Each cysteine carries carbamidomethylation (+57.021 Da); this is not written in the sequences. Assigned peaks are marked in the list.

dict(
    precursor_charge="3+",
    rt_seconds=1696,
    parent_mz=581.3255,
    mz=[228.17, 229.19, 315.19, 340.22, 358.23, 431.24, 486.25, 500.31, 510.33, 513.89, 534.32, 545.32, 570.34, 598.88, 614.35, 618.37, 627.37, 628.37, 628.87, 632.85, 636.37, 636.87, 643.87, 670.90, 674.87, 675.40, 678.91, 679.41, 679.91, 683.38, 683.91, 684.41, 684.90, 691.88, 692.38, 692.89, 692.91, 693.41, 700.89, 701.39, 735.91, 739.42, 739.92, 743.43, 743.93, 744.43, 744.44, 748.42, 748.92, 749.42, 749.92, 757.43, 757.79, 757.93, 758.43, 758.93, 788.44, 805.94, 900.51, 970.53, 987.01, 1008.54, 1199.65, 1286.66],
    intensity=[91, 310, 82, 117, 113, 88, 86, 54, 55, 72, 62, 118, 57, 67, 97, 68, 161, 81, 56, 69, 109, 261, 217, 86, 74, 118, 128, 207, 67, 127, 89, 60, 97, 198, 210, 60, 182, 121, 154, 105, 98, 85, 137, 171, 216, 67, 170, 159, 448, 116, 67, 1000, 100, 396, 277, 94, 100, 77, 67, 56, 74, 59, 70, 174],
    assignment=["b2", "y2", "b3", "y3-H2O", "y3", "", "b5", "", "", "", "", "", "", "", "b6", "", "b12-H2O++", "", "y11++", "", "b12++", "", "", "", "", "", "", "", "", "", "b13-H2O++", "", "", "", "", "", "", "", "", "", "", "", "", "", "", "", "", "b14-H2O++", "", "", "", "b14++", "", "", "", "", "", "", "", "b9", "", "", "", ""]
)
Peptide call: NLSGNKIKDLSTIEPL (confidence 70%); NLSGNKLKDISTLEPL (confidence 25%)
Leucine and isoleucine cannot be told apart here.
Precursor neutral mass: 1740.955 Da

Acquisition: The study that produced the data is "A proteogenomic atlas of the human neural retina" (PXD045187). Sampled organism(s): Homo sapiens. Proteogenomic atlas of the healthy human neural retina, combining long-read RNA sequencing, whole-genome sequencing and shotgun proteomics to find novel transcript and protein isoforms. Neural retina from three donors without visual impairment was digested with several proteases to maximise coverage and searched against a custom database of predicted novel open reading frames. Protein digestion was performed with chymotrypsin. These spectra were measured on timsTOF Pro 2. Expect fragment mass errors of up to 0.5 m/z.